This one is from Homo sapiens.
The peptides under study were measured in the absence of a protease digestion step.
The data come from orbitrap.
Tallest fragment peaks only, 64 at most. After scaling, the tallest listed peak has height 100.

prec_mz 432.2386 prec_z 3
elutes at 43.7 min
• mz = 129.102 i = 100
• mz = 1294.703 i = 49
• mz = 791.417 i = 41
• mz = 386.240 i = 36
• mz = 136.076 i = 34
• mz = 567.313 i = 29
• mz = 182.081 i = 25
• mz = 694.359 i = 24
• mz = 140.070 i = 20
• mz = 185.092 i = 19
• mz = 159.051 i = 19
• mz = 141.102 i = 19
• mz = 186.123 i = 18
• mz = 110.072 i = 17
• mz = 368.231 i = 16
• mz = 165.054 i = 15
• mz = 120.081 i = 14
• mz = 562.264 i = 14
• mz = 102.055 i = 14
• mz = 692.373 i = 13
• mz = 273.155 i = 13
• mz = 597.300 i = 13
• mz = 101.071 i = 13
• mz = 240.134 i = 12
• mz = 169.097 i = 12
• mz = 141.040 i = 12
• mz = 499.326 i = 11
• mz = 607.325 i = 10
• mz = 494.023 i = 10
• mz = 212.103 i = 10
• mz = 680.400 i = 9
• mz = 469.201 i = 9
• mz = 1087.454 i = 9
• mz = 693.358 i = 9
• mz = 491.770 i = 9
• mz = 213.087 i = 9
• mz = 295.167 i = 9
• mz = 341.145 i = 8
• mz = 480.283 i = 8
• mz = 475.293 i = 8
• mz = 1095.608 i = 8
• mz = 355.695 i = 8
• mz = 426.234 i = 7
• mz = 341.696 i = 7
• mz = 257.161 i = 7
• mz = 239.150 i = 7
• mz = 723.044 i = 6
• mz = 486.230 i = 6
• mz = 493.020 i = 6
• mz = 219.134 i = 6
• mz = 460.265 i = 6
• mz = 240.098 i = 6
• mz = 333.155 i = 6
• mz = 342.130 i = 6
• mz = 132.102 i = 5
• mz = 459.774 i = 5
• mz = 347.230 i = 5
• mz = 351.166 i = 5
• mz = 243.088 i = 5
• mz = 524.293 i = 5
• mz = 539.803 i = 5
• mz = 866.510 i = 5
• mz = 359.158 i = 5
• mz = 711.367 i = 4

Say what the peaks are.
1294.703 is precursor, 386.240 is KLSG internal, 136.076 is Y immonium, 567.313 is y5, 182.081 is y1, 102.055 is E immonium, 273.155 is SGK internal, 597.300 is b5-H2O, 101.071 is a1, 212.103 is b2-H2O, 680.400 is y6, 469.201 is b4-H2O, 491.770 is b9-H2O++, 213.087 is b2-NH3, 295.167 is y2, 341.145 is b3-H2O, 480.283 is y4, 355.695 is b6-H2O++, 426.234 is precursor-H2O+++, 460.265 is y8-NH3++, 342.130 is b3-NH3, 459.774 is y8-H2O++, 524.293 is y9-H2O++, 359.158 is b3, 711.367 is b6-NH3

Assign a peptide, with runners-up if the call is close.
QTEQKLSGKLY
Conf.: firm, 99%
Alternatives: none close

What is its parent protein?
Kinesin-1 heavy chain (KIF5B, P33176), residues 218 to 228.

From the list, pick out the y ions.
y1, y2, y4, y5 and y6.

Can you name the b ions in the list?
b3.